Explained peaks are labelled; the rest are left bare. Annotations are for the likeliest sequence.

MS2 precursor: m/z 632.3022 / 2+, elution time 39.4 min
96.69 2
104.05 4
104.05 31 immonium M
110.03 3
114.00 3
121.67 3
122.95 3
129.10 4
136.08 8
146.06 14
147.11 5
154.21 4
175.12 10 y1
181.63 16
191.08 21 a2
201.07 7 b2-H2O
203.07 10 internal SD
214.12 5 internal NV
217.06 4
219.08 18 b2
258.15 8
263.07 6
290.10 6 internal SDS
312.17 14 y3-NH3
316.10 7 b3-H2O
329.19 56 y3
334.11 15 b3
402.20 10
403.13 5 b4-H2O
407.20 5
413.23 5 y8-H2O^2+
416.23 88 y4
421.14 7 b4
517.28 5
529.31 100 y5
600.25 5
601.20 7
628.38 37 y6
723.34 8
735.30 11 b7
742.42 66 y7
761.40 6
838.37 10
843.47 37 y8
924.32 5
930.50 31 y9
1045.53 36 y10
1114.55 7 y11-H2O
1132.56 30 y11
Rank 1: MSDSTNVLSPGR
P(correct): 0.99
Runners-up: -
PTMs: none
Precursor neutral mass: 1262.590 Da
Stretches of unproven order: P10-G11

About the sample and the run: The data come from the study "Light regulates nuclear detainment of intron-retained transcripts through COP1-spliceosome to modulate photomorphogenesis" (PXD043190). Sampled organism(s): Arabidopsis thaliana. Sample details: genotype: DCS1 overexpression (YFP tag); treatment: immunoprecipitation bait DCS1 (YFP tag). The protease here was trypsin. Note that the data were acquired on Orbitrap Fusion with HCD fragmentation.